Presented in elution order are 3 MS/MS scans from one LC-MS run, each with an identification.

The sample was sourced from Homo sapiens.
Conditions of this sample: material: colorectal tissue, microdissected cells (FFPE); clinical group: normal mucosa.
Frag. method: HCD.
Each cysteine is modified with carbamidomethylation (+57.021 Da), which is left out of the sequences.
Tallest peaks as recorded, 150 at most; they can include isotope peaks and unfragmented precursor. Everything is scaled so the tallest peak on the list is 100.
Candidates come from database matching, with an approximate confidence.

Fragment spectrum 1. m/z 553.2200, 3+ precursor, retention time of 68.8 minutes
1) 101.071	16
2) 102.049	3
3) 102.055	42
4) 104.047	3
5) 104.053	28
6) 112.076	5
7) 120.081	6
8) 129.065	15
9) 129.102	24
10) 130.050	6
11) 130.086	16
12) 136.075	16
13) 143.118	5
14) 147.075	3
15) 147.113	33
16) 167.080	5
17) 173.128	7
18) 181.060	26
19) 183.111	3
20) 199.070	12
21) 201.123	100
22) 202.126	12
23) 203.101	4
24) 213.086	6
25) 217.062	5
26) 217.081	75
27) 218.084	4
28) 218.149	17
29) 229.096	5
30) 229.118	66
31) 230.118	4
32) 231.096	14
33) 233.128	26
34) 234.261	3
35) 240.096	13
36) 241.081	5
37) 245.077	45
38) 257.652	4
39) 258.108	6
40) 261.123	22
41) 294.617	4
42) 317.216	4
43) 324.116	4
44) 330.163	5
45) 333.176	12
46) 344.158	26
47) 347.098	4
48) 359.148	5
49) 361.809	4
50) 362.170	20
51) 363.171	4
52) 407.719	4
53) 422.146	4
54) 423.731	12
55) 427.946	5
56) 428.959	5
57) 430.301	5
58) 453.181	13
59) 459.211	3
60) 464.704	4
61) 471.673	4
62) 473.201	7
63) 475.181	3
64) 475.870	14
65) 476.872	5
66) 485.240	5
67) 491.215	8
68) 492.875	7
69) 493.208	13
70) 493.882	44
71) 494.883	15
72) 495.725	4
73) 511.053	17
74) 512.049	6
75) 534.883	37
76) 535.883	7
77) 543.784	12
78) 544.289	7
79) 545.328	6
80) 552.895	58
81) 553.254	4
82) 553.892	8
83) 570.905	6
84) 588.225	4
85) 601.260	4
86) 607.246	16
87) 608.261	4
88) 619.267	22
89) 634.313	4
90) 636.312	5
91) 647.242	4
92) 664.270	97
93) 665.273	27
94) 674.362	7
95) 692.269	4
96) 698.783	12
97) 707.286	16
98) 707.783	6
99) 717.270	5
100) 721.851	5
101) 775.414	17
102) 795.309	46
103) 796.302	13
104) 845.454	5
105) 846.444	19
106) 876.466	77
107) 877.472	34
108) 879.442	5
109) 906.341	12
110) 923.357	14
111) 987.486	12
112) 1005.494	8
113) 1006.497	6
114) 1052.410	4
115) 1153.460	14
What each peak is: 147.11 (y1 +K); 333.18 (y3 +GE); 493.21 (y4 +C); 607.25 (y5 +N); 664.27 (y6 +G); 795.31 (y7 +M); 923.36 (y8 +Q); 1052.41 (y9 +E); 1153.46 (y10 +T); 707.29 (y12++ +PY); 245.08 (b2 +DE); 129.10 (y1-H2O); 130.09 (y1-NH3); 647.24 (y6-NH3); 906.34 (y8-NH3); 453.18 (y8-H2O++); 698.78 (y12-NH3++); 324.12 (b3-H2O); 588.23 (b5-H2O); 717.27 (b6-H2O); 217.08 (a2); 344.16 (PYT-H2O internal); 362.17 (PYT internal); 491.22 (EPYT internal); 619.27 (PYTEQ internal); 101.07 (Imm-Q); 102.06 (Imm-E); 104.05 (Imm-M); 136.08 (Imm-Y); 218.08 (a2 13C); 363.17 (PYT internal 13C); 665.27 (y6 13C); 707.78 (y12++ 13C)
Candidate: DEPYTEQMGNCGEK (high)
Precursor mass error: -0.9 ppm; Taxon: Homo sapiens

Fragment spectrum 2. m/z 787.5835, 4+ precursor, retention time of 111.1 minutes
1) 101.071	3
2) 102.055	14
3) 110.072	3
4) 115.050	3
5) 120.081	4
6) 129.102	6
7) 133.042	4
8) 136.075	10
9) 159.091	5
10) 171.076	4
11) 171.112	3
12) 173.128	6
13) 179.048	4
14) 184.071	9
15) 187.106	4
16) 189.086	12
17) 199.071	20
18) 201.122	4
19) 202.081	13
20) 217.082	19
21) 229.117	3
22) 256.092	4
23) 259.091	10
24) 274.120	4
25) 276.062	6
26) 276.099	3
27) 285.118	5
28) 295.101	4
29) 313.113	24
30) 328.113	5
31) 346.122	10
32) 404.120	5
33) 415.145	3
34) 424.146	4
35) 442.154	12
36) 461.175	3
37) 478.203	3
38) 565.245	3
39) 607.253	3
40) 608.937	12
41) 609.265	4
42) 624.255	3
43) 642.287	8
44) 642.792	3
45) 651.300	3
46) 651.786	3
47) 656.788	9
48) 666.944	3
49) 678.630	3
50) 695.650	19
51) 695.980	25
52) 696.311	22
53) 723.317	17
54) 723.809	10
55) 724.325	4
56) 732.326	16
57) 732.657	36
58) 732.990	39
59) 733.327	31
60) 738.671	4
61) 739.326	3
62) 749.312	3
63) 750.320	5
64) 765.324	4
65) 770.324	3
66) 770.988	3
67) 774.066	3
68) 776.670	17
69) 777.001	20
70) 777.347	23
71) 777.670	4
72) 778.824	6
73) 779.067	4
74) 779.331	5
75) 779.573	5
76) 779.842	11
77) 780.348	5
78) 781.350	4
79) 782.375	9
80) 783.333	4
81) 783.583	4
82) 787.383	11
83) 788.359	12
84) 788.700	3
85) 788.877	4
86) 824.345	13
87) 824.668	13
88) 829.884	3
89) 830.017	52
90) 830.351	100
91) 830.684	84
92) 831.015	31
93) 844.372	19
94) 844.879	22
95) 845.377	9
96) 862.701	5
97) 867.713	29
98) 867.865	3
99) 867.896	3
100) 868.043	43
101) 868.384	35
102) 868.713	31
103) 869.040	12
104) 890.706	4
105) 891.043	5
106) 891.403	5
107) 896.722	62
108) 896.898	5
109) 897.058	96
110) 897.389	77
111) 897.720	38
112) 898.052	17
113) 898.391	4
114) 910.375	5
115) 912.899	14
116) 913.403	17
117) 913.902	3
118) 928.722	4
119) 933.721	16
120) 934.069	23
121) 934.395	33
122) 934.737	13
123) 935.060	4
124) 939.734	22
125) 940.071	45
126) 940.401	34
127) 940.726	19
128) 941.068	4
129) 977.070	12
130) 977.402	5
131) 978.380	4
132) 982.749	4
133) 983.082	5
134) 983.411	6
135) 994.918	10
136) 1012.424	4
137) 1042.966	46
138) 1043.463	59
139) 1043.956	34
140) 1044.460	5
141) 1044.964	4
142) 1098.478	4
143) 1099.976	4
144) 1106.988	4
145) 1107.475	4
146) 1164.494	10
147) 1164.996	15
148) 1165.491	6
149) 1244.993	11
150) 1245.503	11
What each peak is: 179.05 (y1 +C); 276.10 (y2 +P); 739.33 (y6); 910.38 (y8 +GN); 723.32 (y12++); 779.84 (y13++ +I); 844.37 (y14++ +E); 912.90 (y15++ +H); 608.94 (y15+++); 1042.97 (y17++ +PY); 695.65 (y17+++); 1106.99 (y18++ +Q); 1164.49 (y19++ +D); 776.67 (y19+++); 830.02 (y20+++ +C); 867.71 (y21+++ +L); 896.72 (y22+++ +S); 939.73 (y23+++ +E); 982.75 (y24+++ +E); 115.05 (b2 +GG); 202.08 (b3 +S); 1098.48 (y18-NH3++); 184.07 (b3-H2O); 313.11 (b4-H2O); 442.15 (b5-H2O); 783.33 (parent-NH3++++); 328.11 (SEE-H2O internal); 346.12 (SEE internal); 404.12 (CDQ internal); 101.07 (Imm-Q); 102.06 (Imm-E); 110.07 (Imm-H); 133.04 (Imm-C(cam)); 136.08 (Imm-Y); 695.98 (y17+++ 13C); 696.31 (y17+++ 13C2); 777.00 (y19+++ 13C); 780.35 (y13++ 13C); 783.58 (parent-NH3++++ 13C); 830.35 (y20+++ 13C); 830.68 (y20+++ 13C2); 831.02 (y20+++ 13C3); 844.88 (y14++ 13C); 845.38 (y14++ 13C2); 868.04 (y21+++ 13C); 868.38 (y21+++ 13C2); 868.71 (y21+++ 13C3); 897.06 (y22+++ 13C); 897.39 (y22+++ 13C2); 897.72 (y22+++ 13C3); 913.40 (y15++ 13C); 913.90 (y15++ 13C2); 940.07 (y23+++ 13C); 940.40 (y23+++ 13C2); 983.08 (y24+++ 13C); 983.41 (y24+++ 13C2); 1043.46 (y17++ 13C); 1043.96 (y17++ 13C2); 1044.46 (y17++ 13C3); 1165.00 (y19++ 13C); 1165.49 (y19++ 13C2)
Candidate: GGSEESLCDQPYHEIYTRDGNSYGRPC (high)
Precursor mass error: -1.4 ppm; Taxon: Homo sapiens

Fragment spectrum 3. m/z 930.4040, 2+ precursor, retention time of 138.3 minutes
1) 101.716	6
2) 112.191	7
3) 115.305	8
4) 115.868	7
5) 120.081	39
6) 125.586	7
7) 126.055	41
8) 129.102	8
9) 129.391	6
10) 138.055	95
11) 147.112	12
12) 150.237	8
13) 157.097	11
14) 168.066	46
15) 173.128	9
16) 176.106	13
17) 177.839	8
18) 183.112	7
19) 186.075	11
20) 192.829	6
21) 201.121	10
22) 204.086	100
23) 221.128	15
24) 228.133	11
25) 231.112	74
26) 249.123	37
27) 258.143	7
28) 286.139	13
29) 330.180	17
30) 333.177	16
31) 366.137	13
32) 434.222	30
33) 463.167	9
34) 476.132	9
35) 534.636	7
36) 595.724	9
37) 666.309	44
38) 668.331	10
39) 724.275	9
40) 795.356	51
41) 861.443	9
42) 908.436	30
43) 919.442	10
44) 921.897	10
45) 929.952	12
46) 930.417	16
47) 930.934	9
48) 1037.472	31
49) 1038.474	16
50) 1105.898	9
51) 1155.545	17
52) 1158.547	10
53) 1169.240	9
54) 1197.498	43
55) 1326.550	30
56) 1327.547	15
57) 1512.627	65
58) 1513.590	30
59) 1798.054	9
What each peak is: 147.11 (y1 +K); 333.18 (y3 +GE); 434.22 (y4 +T); 666.31 (y6 +TM); 795.36 (y7 +E); 908.44 (y8 +L); 1037.47 (y9 +E); 1197.50 (y10 +C); 1326.55 (y11 +E); 1512.63 (y13 +GE); 249.12 (b2 +FT); 129.10 (y1-H2O); 258.14 (y2-H2O); 231.11 (b2-H2O); 330.18 (b3-H2O); 221.13 (a2); 921.90 (parent-NH3++); 157.10 (VG internal); 173.13 (TV-CO internal); 183.11 (TV-H2O internal); 201.12 (TV internal); 286.14 (VGE internal); 120.08 (Imm-F); 1038.47 (y9 13C); 1327.55 (y11 13C)
Candidate: FTVGEECELETMTGEK (high)
Precursor mass error: -1.6 ppm; Taxon: Homo sapiens